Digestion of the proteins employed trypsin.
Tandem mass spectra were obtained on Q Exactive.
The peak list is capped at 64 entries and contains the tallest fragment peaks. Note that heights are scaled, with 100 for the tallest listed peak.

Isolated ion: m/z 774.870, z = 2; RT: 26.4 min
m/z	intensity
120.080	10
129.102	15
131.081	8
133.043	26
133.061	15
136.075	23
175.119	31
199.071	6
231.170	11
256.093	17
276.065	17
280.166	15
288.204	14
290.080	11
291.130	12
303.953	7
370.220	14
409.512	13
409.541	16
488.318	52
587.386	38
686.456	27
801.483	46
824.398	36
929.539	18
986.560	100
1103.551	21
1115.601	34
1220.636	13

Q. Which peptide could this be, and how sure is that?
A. ASDC(cam)EGQDVVSLLR (prob. 0.99)

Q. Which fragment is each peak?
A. 131.08 a2, 133.04 Imm-C(cam), 175.12 y1, 256.09 b3-18, 276.07 int DC(cam), 288.20 y2, 290.08 int C(cam)E, 488.32 y4, 587.39 y5, 686.46 y6, 801.48 y7, 929.54 y8, 986.56 y9, 1115.60 y10

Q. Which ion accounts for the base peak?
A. m/z: 986.560 | Ion: y9 | Description: the last 9 residues (GQDVVSLLR), charge 1+

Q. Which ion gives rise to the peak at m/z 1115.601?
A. m/z 1115.601 = y10; the last 10 residues (EGQDVVSLLR), charge 1+.

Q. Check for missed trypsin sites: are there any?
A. The peptide contains none.